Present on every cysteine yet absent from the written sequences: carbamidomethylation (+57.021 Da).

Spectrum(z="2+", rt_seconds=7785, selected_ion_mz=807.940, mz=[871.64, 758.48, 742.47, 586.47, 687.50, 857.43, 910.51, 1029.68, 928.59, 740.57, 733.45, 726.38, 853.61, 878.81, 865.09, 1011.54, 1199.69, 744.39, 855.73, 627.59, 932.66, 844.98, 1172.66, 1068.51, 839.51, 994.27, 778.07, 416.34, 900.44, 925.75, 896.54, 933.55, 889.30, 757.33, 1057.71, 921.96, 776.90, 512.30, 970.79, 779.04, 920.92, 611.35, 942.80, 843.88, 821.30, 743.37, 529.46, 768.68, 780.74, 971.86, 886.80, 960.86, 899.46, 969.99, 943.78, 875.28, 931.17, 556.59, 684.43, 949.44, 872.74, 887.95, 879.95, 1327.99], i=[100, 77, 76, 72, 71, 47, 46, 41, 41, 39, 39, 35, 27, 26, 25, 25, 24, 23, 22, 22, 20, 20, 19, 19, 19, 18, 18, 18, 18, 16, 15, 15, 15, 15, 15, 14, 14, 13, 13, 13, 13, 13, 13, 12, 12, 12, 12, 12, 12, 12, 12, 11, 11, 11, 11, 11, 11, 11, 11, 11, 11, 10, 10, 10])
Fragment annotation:
  416.34 y3 +QRL
  529.46 y4 +I
  586.47 y5 +G
  687.50 y6 +T
  758.48 y7 +A
  871.64 y8 +L
  970.79 y9 +V
  1057.71 y10 +S
  1172.66 y11 +D
  744.39 b7
  857.43 b8 +L
  928.59 b9 +A
  1029.68 b10 +T
  1199.69 b12 +GI
  742.47 b14++ +QR
  853.61 y8-H2O
  726.38 b7-H2O
  839.51 b8-H2O
  910.51 b9-H2O
  1011.54 b10-H2O
  1068.51 b11-H2O
  872.74 y8 isotope
Candidate: DDIVDSVLATGIQRL
How sure: 99%
Modified residues: none | Elemental formula: C69H119N19O25 | Calculated mass: 1613.8625 Da | Matched intensity: 56% | Bonds covered: 10 of 14 | Source protein: Endocytosis protein end4 (end4, Q9P6L5)

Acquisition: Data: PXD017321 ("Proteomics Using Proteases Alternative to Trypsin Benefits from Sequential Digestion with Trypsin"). The material is from Schizosaccharomyces pombe OY26. Sample conditions: strain: oy26; material: whole cell lysate; extract: in-gel digest with AspN. Protease: Asp-N. The mass spectrometer used was LTQ Orbitrap Elite, with CID as the fragmentation method. MS2 resolution: low (0.5 m/z tolerance).